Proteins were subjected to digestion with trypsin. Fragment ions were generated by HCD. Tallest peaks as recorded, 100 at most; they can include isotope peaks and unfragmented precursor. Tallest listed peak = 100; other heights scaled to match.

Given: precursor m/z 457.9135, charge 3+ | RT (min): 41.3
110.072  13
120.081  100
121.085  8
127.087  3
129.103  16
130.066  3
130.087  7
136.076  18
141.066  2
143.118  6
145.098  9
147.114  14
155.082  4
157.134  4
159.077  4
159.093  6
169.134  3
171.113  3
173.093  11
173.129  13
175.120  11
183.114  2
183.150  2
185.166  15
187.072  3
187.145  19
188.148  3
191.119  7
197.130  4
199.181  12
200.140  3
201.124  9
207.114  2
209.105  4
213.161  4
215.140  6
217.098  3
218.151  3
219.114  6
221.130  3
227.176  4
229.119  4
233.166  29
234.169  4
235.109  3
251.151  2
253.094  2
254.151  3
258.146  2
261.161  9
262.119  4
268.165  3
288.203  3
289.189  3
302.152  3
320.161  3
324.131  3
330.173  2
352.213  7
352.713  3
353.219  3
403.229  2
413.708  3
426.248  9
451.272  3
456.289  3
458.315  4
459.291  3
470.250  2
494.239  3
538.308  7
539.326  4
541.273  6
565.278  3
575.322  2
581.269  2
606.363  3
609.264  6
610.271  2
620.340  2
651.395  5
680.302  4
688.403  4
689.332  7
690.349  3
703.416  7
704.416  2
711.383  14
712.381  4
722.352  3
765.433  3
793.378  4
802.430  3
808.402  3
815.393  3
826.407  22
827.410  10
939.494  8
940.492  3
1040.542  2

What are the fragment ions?
147.114 -> y1 +K, 218.151 -> y2 +A, 289.189 -> y3 +A, 145.098 -> y3²⁺, 426.248 -> y4 +H, 541.273 -> y5 +D, 711.383 -> y7 +GL, 826.407 -> y8 +D, 413.708 -> y8²⁺, 939.494 -> y9 +L, 470.250 -> y9²⁺, 1040.542 -> y10 +T, 261.161 -> b2 +LF, 129.103 -> y1-H2O, 130.087 -> y1-NH3, 200.140 -> y2-H2O, 201.124 -> y2-NH3, 808.402 -> y8-H2O, 233.166 -> a2, 143.118 -> internal-GL-CO, 155.082 -> internal-AT-H2O, 171.113 -> internal-GL, 173.093 -> internal-AT, 187.145 -> internal-TL-CO, 191.119 -> internal-FA-CO, 197.130 -> internal-TL-H2O, 209.105 -> internal-HA, 215.140 -> internal-TL, 219.114 -> internal-FA, 229.119 -> internal-LD, 253.094 -> internal-DH, 302.152 -> internal-FAT-H2O, 320.161 -> internal-FAT, 324.131 -> internal-DHA, 110.072 -> imm(H), 120.081 -> imm(F), 121.085 -> imm(F) isotope, 188.148 -> internal-TL-CO isotope, 234.169 -> a2 isotope, 712.381 -> y7 isotope, 827.410 -> y8 isotope, 940.492 -> y9 isotope

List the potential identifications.
- LFATLDGLDHAAK - very high

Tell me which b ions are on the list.
b2.